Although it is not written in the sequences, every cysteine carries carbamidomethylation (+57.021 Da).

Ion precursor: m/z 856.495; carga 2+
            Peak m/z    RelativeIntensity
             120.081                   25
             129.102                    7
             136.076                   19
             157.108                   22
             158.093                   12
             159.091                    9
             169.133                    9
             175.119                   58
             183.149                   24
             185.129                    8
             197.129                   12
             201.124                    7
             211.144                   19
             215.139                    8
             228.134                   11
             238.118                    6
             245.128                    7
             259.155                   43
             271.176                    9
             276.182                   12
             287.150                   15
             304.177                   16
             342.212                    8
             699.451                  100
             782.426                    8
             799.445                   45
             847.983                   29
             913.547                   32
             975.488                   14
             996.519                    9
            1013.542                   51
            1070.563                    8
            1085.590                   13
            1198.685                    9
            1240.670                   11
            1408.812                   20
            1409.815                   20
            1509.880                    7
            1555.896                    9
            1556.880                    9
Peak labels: 175.119: y1 +R | 699.451: y7 | 913.547: y9 +VD | 1085.590: y11 +GD | 1198.685: y12 +I | 1408.812: y14 +PI | 1555.896: y15 +F | 304.177: b2 +RF | 799.445: b7 | 1013.542: b9 +VD | 1070.563: b10 +G | 1240.670: b12 +LG | 157.108: y1-H2O | 158.093: y1-NH3 | 271.176: y2-NH3 | 342.212: y3-NH3 | 287.150: b2-NH3 | 782.426: b7-NH3 | 996.519: b9-NH3 | 276.182: a2 | 847.983: precursor-NH3(2+) | 183.149: int. PI-CO | 185.129: int. LA | 211.144: int. PI | 228.134: int. GLG | 245.128: int. FP | 120.081: Imm-F | 1409.815: y14 13C
Peptide matches: {"RFPIIGDVDGLGLALR": "99%"}
PTMs: none
Elemental formula: C78H130N22O21
Intensity explained: 80%
Neutral mass: 1710.975 Da

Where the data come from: Proteins were digested with trypsin. Instrument used: Q Exactive. Fragmentation used: HCD.